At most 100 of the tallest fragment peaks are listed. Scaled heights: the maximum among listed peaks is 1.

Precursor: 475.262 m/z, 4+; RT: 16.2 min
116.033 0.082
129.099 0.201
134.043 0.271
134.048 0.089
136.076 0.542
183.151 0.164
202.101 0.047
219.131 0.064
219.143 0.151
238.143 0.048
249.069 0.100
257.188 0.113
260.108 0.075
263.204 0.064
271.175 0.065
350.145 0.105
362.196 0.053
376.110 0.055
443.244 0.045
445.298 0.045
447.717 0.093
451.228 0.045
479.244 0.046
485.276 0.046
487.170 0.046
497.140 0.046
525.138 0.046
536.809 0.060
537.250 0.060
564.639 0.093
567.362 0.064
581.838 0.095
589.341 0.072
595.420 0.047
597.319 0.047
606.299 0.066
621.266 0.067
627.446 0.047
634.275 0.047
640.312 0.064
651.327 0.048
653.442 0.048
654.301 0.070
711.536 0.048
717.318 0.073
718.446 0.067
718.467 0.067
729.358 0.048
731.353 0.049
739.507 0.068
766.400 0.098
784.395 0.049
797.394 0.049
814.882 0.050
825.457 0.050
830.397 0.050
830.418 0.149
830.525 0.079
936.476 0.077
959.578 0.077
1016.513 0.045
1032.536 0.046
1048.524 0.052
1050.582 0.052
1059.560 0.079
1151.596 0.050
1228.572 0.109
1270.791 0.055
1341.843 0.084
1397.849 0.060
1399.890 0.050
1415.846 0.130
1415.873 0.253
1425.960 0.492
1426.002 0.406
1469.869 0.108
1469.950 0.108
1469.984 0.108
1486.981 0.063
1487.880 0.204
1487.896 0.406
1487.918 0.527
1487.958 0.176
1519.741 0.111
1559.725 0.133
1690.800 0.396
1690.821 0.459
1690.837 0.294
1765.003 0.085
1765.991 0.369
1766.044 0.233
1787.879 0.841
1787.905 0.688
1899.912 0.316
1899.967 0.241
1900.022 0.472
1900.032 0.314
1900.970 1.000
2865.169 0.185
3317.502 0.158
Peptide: KKVVVYLQKLDTAYDD
ID confidence: fairly confident
Other candidates: none
Modified residues: none
Molecular formula: C87H140N20O27
Monoisotopic mass: 1897.0197 Da
Bond coverage: 5 of 15
From protein: Dipeptidyl peptidase 1 (CTSC, P53634)
Residues the ladder does not order: V3-L7, Q8-T12, A13-Y14
Assigned peaks: 116.033 is y1-H2O, 129.099 is b2^2+, 134.043 is y1, 136.076 is Y immonium, 249.069 is y2, 257.188 is b2, 825.457 is b14^2+, 830.525 is b7, 1397.849 is b12-H2O, 1415.873 is b12, 1469.869 is b13-NH3, 1765.003 is b15

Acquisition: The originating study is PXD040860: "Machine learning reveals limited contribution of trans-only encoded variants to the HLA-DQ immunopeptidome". The sample was prepared from Homo sapiens. Digestion protocol: none (no protease). The peptides were measured on TripleTOF 5600.